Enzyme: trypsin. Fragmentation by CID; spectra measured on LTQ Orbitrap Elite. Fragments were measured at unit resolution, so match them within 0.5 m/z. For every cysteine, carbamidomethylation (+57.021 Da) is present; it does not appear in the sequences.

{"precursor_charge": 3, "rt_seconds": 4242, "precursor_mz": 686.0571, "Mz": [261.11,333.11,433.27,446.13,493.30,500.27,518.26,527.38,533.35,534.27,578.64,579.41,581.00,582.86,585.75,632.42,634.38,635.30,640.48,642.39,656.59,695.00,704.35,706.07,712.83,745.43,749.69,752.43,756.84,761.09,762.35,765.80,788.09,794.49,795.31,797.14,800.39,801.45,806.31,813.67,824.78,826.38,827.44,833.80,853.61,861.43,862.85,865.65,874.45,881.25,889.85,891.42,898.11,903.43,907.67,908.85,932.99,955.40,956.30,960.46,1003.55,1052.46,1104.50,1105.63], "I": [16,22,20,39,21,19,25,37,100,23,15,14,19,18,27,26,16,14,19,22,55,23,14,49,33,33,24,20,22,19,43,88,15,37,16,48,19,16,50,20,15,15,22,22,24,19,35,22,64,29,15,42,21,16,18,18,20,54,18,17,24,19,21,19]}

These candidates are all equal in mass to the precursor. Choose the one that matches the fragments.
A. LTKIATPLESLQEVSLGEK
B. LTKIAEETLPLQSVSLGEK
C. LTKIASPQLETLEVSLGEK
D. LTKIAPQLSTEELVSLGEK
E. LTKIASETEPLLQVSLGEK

It is D, LTKIAPQLSTEELVSLGEK. Series b and y, matched ions: 14 for A, 16 for B, 15 for C, 20 for D and 12 for E.

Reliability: near certain, 99%
Peak annotations:
y3+: 333.11
y4+: 446.13
y5+: 533.35
y6+: 632.42
y7+: 745.43
y8+: 874.45
y9+: 1003.55
y14++: 765.80
b7+: 752.43
b8+: 865.65
b8++: 433.27
b12++: 656.59
b13++: 712.83
b14++: 762.35
b15++: 806.31
b16++: 862.85
b17++: 891.42
b18++: 955.40
b11-H2O++: 582.86
b15-H2O++: 797.14
b16-H2O++: 853.61
b5+ or b10++: 527.38
y5+ 13C: 534.27